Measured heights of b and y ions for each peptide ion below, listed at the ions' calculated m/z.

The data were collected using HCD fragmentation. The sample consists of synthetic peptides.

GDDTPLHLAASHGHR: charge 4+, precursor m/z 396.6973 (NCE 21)
-----
(173.056 210) [b2+]
(175.119 50) [y1+]
(253.633 30) [y4++]
(288.083 40) [b3+]
(297.149 20) [y5++]
(329.174 70) [y9+++]
(332.667 30) [y6++]
(366.869 30) [y10+++]
(368.186 60) [y7++]
(369.199 60) [y3+]
(389.130 20) [b4+]
(399.220 999) [y11+++]
(424.728 80) [y8++]
(432.902 370) [y12+++]
(471.244 430) [y13+++]
(493.257 220) [y9++]
(506.258 20) [y4+]
(509.587 20) [y14+++]
(549.799 70) [y10++]
(593.290 20) [y5+]
(598.326 380) [y11++]
(664.327 20) [y6+]
(735.365 40) [y7+]
(848.449 10) [y8+]
-----

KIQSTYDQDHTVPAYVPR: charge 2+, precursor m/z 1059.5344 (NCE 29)
-----
(175.119 102) [y1+]
(272.172 307) [y2+]
(370.245 91) [b3+]
(371.240 79) [y3+]
(534.303 68) [y4+]
(558.325 68) [b5+]
(702.393 999) [y6+]
(801.462 204) [y7+]
(836.415 159) [b7+]
(874.916 125) [y15++]
(902.509 182) [y8+]
(938.945 227) [y16++]
(972.479 68) [b17++]
(995.487 307) [y17++]
(1039.568 352) [y9+]
(1079.500 216) [b9+]
(1154.595 91) [y10+]
(1216.559 68) [b10+]
(1282.654 159) [y11+]
(1317.607 91) [b11+]
(1397.681 102) [y12+]
(1416.675 170) [b12+]
-----

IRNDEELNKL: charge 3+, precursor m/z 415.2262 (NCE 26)
-----
(132.102 160) [y1+]
(244.166 70) [y4++]
(250.135 240) [b4++]
(260.197 350) [y2+]
(270.192 140) [b2+]
(314.656 220) [b5++]
(374.240 589) [y3+]
(379.177 100) [b6++]
(384.235 180) [b3+]
(487.324 639) [y4+]
(499.262 999) [b4+]
(556.788 190) [b9++]
(565.794 140) [y9++]
(616.366 440) [y5+]
(628.305 889) [b5+]
(745.409 20) [y6+]
(757.348 629) [b6+]
(870.432 40) [b7+]
(984.474 60) [b8+]
-----

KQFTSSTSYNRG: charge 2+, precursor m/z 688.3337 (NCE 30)
-----
(257.161 120) [b2+]
(346.183 20) [y3+]
(404.229 110) [b3+]
(505.277 40) [b4+]
(509.247 30) [y4+]
(596.279 110) [y5+]
(624.286 50) [y11++]
(650.818 50) [b11++]
(679.341 210) [b6+]
(697.326 140) [y6+]
(784.358 200) [y7+]
(871.390 340) [y8+]
(972.438 480) [y9+]
(1119.506 999) [y10+]
(1247.565 380) [y11+]
-----